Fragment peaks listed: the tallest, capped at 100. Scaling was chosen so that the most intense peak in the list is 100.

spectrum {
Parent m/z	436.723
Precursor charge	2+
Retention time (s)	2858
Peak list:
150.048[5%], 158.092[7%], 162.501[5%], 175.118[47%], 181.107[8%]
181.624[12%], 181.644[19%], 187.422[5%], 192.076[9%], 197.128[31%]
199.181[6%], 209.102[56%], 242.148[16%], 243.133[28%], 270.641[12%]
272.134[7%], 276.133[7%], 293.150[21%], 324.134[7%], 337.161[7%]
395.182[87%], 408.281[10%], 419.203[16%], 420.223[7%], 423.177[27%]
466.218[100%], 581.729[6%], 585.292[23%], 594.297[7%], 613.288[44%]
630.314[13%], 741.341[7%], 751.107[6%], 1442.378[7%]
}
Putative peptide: AHWAFQL
Posterior probability: 0.98
Also possible: none close
PTMs: none; Formula: C43H57N11O9; Share of listed intensity explained: 56%; Bond coverage: 5 of 6; Protein: Inactive metallocarboxypeptidase ECM14 (ECM14, P38836); Protein positions: 384-390; Protein's organism: Saccharomyces cerevisiae; Specificity: one end was not made by the enzyme; Order taken from the database: A1-H2
Ion assignments:
209.102	b2
395.182	b3
466.218	b4
613.288	b5
741.341	b6
242.148	y2-H2O
243.133	y2-NH3
181.107	a2
585.292	a5
276.133	internal FQ

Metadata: The sample is from Saccharomyces cerevisiae. Sample conditions: strain: BY4741; material: isolated vacuoles; genotype: wild type; time: stationary phase. Digestion of the proteins employed trypsin. Mass spectrometer: Orbitrap Eclipse. Fragmentation method: HCD.